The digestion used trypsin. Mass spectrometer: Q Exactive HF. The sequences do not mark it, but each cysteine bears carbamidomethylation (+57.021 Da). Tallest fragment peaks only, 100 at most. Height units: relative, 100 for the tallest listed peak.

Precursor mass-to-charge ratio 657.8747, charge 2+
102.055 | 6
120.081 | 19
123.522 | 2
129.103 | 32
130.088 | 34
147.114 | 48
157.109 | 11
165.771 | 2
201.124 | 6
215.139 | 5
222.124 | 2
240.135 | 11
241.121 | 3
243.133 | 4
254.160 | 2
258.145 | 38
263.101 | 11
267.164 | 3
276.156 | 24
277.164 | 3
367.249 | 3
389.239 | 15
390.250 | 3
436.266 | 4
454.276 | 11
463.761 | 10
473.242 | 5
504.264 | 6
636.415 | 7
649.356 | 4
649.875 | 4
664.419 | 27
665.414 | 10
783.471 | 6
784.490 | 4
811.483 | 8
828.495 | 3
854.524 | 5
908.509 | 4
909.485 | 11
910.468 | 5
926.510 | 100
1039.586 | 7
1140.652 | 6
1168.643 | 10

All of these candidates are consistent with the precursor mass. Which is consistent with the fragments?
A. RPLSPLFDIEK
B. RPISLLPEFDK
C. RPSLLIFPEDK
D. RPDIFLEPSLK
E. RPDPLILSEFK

Chosen: A (RPLSPLFDIEK). How many b and y ions match? 13 for A, 5 for B, 4 for C, 3 for D and 3 for E.

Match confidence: 0.99
Peak assignments: 102.055 -> Imm-E, 120.081 -> Imm-F, 129.103 -> y1-H2O+, 130.088 -> y1-NH3+, 147.114 -> y1+, 201.124 -> int(LS), 215.139 -> int(IE-CO), 243.133 -> int(IE), 254.160 -> b2+, 258.145 -> y2-H2O+, 263.101 -> int(FD), 267.164 -> b5-H2O++, 276.156 -> y2+, 367.249 -> b3+, 389.239 -> y3+, 436.266 -> b4-H2O+, 454.276 -> b4+, 463.761 -> b8++, 473.242 -> int(PLFD), 504.264 -> y4+, 636.415 -> a6+, 649.356 -> precursor-NH3++, 664.419 -> b6+, 811.483 -> b7+, 908.509 -> b8-H2O+, 909.485 -> b8-NH3+, 926.510 -> b8+, 1039.586 -> b9+, 1140.652 -> y10-H2O+, 1168.643 -> b10+